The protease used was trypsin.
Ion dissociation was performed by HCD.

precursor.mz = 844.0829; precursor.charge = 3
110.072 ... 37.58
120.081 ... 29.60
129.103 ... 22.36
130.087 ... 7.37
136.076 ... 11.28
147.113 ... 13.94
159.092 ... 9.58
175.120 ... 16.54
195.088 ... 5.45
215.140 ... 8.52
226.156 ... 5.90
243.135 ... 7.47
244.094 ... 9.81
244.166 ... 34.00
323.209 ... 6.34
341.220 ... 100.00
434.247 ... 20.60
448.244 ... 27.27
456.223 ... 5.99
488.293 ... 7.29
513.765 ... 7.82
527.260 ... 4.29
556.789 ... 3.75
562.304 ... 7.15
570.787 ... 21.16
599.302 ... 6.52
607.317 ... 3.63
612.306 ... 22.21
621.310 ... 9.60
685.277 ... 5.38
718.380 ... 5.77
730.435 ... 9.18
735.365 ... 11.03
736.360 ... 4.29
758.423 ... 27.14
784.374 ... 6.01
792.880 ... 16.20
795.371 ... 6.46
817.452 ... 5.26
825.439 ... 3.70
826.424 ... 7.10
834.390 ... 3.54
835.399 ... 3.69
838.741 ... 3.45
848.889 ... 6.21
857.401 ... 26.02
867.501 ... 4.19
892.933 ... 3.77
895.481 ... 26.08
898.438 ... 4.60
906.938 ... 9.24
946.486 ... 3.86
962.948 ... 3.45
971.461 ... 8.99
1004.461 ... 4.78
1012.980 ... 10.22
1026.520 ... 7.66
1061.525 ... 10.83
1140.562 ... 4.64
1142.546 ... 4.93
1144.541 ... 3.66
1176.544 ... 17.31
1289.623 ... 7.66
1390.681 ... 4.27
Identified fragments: {"y1": 147.113, "y2": 244.166, "y3": 341.220, "y4": 488.293, "y6": 718.380, "y7": 817.452, "y8": 946.486, "y9": 1061.525, "y10": 1176.544, "y11": 1289.623, "y12": 1390.681, "b2": 243.135, "b4": 562.304, "b6": 758.423, "b7": 895.481, "b7++": 448.244, "b8": 1026.520, "b8++": 513.765, "b9": 1140.562, "b9++": 570.787, "b10++": 621.310, "b12++": 735.365, "b13++": 792.880, "b14++": 857.401, "b15++": 906.938, "b16++": 971.461, "y1-H2O": 129.103, "y1-NH3": 130.087, "y2-H2O": 226.156, "y3-H2O": 323.209, "b10-H2O++": 612.306, "b13-NH3++": 784.374, "b14-NH3++": 848.889, "b16-NH3++": 962.948, "b17-H2O++": 1012.980, "a2": 215.140, "imm H": 110.072, "imm F": 120.081, "imm Y": 136.076}
Proposed peptides: {"LEYRPVHMNTLDDEVETFPPK": 0.99}
Calculated monoisotopic mass: 2529.2210 Da
Mass error: +2.3 ppm
Intensity explained: 79%
Cleavages seen: 17 of 20
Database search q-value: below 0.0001
Observed mass: 2529.227 Da
Order not fixed by the main ion series: L1-E2, Y3-R4, P5-V6